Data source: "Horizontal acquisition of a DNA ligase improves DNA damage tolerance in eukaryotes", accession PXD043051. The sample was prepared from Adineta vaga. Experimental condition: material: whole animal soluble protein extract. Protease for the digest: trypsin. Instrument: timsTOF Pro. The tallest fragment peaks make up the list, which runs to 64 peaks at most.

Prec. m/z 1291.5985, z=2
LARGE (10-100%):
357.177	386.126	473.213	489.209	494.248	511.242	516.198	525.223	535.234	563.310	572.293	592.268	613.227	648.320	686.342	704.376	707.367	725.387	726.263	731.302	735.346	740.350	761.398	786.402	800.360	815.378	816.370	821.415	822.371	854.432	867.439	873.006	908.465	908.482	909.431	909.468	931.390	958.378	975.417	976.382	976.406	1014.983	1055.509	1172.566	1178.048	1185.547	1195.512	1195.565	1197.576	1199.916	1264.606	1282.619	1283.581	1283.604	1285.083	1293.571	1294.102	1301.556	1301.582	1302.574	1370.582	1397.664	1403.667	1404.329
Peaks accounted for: 357.177 int ELN; 535.234 y5; 572.293 b5; 648.320 y6; 686.342 b6; 761.398 y7; 815.378 b7; 908.465 y8; 958.378 b8-NH3; 975.417 b8; 1185.547 b10; 1264.606 y12-H2O; 1282.619 y12; 1397.664 y13
Best candidate: DLTELNEC(+57.02)PLDPGGYFIIN(+0.98)GSEK
Est. probability: 0.60
Measured neutral mass: 2581.182 Da